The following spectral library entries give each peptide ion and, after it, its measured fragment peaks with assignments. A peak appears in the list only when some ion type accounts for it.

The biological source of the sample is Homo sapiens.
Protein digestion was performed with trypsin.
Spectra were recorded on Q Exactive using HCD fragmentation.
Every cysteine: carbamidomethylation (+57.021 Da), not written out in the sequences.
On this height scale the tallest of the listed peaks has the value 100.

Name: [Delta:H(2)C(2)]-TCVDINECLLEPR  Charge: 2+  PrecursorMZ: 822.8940
133.042 9 (C(cam) immonium) | 175.118 9 (y1) | 255.145 8 (y2-NH3) | 260.106 44 (a2) | 272.171 100 (y2) | 288.101 84 (b2) |
375.133 11 (CVD internal) | 387.168 19 (b3) | 401.212 27 (y3) | 502.195 89 (b4) | 514.299 12 (y4) | 587.284 7 (a5) |
615.279 13 (b5) | 627.382 12 (y5) | 787.413 28 (y6) | 858.363 10 (b7) | 916.455 30 (y7) | 1030.499 87 (y8) |
1143.580 40 (y9) | 1241.584 9 (y10-NH3) | 1258.609 90 (y10) | 1340.637 3 (y11-NH3) | 1357.676 58 (y11)
Assignment confidence: probable, 85%

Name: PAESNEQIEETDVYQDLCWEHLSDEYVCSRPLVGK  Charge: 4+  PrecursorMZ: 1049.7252
136.075 67 (Y immonium) | 141.101 20 (a2) | 169.096 34 (b2) | 204.133 28 (y2) | 259.090 20 (EE internal) | 298.138 40 (b3) |
407.154 21 (YQD internal) | 513.337 19 (y5) | 611.228 22 (b6-NH3) | 628.254 37 (b6) | 739.289 21 (b7-NH3) | 756.315 65 (b7) |
852.371 21 (b8-NH3) | 869.395 64 (b8) | 880.440 22 (y15++) | 880.940 27 (y15++ isotope) | 916.500 43 (y8) | 998.434 34 (b9) |
1038.002 19 (y17++) | 1038.500 28 (y17++ isotope) | 1118.014 27 (y18++) | 1118.515 49 (y18++ isotope) | 1127.479 19 (b10) | 1174.558 22 (y19++) |
1175.057 41 (y19++ isotope) | 1232.080 35 (y20++) | 1232.571 68 (y20++ isotope) | 1287.595 27 (y21-NH3++) | 1343.556 43 (b12) | 1377.626 39 (y22++) |
1378.130 100 (y22++ isotope) | 1509.721 19 (y13)
Assignment confidence: confident, 99%